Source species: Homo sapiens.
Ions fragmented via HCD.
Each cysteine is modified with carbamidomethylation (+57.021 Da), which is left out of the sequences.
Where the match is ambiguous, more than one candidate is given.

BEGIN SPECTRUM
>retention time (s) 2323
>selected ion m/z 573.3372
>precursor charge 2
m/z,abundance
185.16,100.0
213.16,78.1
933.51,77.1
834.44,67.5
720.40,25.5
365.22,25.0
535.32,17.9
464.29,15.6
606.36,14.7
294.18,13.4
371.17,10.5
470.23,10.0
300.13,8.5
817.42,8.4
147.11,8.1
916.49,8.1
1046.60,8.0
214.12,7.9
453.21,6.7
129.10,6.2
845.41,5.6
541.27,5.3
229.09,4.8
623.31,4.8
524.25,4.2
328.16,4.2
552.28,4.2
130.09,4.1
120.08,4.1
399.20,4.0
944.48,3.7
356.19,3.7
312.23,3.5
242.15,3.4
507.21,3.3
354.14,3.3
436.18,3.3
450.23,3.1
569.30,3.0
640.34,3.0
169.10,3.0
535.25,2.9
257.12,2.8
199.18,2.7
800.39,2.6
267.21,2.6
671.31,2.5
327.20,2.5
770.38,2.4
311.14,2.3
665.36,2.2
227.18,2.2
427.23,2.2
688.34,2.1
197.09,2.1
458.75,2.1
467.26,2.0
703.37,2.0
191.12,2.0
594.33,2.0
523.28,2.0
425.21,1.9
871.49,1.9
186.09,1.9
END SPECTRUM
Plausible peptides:
* VLVNNAAVAFK [99%]
Modified residues: none | Formula: C53H88N14O14 | Theoretical neutral mass: 1144.6604 Da | Protein match: Carbonyl reductase [NADPH] 3 (CBR3, O75828) | Organism: Homo sapiens | Observed mass: 1144.660 Da
Labelled peaks: 185.16: a2; 213.16: b2; 933.51: y9; 834.44: y8; 720.40: y7; 365.22: y3; 535.32: y5; 464.29: y4; 606.36: y6; 294.18: y2; 371.17: internal-NNAA; 300.13: internal-NNA; 817.42: y8-NH3; 147.11: y1; 916.49: y9-NH3; 1046.60: y10; 214.12: internal-VN; 129.10: y1-H2O; 229.09: internal-NN; 328.16: internal-VNN; 130.09: y1-NH3; 120.08: imm(F); 399.20: internal-VNNA; 356.19: internal-NAAV; 312.23: b3; 242.15: internal-AAV; 257.12: internal-NAA; 327.20: internal-LVN; 665.36: b7-NH3; 458.75: y9-NH3²⁺; 467.26: y9²⁺; 703.37: y7-NH3; 594.33: b6-NH3; 523.28: b5-NH3; 186.09: internal-NA